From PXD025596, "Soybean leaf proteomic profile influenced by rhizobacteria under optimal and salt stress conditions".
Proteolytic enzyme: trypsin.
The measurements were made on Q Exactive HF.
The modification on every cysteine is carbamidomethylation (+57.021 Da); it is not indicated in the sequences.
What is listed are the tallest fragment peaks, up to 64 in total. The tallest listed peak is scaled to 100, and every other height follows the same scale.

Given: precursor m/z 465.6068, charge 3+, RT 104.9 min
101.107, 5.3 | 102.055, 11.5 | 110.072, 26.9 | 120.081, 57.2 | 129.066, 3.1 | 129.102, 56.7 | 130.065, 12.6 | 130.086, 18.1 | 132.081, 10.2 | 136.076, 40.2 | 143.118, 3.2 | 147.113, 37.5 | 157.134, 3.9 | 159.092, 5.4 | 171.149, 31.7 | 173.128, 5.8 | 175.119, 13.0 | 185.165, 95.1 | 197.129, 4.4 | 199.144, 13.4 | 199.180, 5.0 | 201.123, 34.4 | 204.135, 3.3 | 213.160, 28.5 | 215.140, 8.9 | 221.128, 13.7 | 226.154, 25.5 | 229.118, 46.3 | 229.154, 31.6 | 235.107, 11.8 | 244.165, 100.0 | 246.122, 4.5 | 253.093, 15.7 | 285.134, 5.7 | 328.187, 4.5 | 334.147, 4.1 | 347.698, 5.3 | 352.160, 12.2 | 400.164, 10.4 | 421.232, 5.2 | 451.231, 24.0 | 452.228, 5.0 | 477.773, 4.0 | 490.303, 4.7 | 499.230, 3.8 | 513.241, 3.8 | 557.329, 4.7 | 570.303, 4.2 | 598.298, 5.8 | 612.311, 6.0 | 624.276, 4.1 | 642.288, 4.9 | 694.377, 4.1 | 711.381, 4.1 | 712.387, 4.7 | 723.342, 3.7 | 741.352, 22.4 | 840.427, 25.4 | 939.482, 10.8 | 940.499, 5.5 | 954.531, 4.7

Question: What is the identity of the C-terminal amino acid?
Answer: Lysine (K).

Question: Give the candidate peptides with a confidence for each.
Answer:
1. IVVELFHDVVPK 99%

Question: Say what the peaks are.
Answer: 147.113: y(1) | 244.165: y(2) | 557.329: y(5) | 347.698: y(6)^2 | 421.232: y(7)^2 | 954.531: y(8) | 477.773: y(8)^2 | 213.160: b(2) | 129.102: y(1)-H2O | 130.086: y(1)-NH3 | 226.154: y(2)-H2O | 185.165: a(2) | 328.187: VVE internal | 352.160: HDV internal | 400.164: FHD internal | 451.231: HDVV internal | 499.230: FHDV internal | 101.107: imm. K | 102.055: imm. E | 110.072: imm. H | 120.081: imm. F

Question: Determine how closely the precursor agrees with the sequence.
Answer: The error is +1.2 ppm relative to the theoretical m/z of 465.6063.

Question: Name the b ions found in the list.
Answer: b2.

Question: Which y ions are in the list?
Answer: y1, y2, y5, y6, y7 and y8.